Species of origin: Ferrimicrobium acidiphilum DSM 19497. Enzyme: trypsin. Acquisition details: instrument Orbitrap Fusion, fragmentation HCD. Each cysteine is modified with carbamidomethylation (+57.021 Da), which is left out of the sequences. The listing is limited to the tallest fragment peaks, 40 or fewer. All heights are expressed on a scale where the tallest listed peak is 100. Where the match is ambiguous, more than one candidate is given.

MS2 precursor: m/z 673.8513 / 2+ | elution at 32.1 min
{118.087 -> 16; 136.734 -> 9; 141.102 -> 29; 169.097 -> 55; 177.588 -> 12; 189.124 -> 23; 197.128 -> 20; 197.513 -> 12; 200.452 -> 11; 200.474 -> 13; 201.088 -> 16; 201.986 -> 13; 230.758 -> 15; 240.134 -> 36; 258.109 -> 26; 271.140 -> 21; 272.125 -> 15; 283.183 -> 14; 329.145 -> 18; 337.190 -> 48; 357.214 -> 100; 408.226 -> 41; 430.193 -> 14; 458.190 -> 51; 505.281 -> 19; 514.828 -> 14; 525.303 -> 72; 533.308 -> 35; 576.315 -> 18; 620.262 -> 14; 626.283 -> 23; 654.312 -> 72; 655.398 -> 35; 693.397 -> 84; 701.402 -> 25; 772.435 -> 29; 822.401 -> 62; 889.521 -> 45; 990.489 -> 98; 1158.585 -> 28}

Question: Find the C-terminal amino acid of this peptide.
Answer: V = valine.

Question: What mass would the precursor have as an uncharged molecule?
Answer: Multiplying (m/z − 1.00728) by 2 gives a neutral mass of 1345.688 Da.

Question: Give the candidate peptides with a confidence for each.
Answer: AGQ[Deamidated]AEPVPAPAPAAV
ID confidence: high

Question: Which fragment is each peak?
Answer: 118.087 y1+ +V; 189.124 y2+ +A; 357.214 y4+ +PA; 525.303 y6+ +PA; 693.397 y8+ +PA; 889.521 y10+ +PV; 258.109 b3+ +AGQ[Deamidated]; 329.145 b4+ +A; 458.190 b5+ +E; 654.312 b7+ +PV; 822.401 b9+ +PA; 990.489 b11+ +PA; 1158.585 b13+ +PA; 430.193 a5+; 141.102 internal PA-CO; 169.097 internal PA; 197.128 internal PV; 201.088 internal Q[Deamidated]A; 240.134 internal APA; 337.190 internal PAPA; 408.226 internal PAPAA; 505.281 internal PAPAPA; 533.308 internal PVPAPA

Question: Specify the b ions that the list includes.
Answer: b3, b4, b5, b7, b9, b11 and b13.

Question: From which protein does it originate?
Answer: Small ribosomal subunit protein uS2 (rpsB, A0A0D8FWS9), residues 231 to 245.

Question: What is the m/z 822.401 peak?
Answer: The identity of the m/z 822.401 peak is b9+: the first 9 residues (AGQAEPVPA), charge 1+.